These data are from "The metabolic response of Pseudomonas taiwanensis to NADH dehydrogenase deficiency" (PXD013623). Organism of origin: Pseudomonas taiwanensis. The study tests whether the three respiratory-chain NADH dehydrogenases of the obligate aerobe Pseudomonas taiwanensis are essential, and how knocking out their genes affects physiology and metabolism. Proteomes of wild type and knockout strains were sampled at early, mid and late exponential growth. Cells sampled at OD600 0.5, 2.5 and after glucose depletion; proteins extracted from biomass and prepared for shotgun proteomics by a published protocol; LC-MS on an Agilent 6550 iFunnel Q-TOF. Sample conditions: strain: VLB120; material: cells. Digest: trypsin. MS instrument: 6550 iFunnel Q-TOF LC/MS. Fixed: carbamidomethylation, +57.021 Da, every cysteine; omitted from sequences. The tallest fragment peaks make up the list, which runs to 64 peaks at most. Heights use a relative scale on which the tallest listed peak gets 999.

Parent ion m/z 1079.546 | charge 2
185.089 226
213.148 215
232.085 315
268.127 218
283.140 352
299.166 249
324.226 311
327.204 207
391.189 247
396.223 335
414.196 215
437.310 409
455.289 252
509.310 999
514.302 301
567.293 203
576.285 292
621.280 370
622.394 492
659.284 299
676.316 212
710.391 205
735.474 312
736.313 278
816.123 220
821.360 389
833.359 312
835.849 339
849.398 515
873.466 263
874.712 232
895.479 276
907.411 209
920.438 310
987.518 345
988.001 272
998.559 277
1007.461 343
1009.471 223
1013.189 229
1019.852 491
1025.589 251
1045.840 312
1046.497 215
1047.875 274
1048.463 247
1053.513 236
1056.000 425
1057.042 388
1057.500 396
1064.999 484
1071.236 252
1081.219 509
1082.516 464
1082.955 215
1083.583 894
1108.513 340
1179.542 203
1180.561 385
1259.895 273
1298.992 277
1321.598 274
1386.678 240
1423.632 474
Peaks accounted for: {"y3": 391.189, "y5": 621.280, "y6": 736.313, "y7": 849.398, "y8": 920.438, "y9": 1007.461, "y10": 1108.513, "y11": 1179.542, "y13": 1423.632, "b3": 283.140, "b4": 396.223, "b5": 509.310, "b6": 622.394, "b7": 735.474, "PLL internal": 324.226, "PLLI internal": 437.310, "LILD internal": 455.289}
ID: NAPLLILDEATSALDTESER
Match probability: 99%
Other contenders: none found
Mods: none | Elemental formula: C91H152N24O36 | Calculated monoisotopic mass: 2157.0801 Da | Explained intensity: 31% | Cleavages seen: 13 of 19 | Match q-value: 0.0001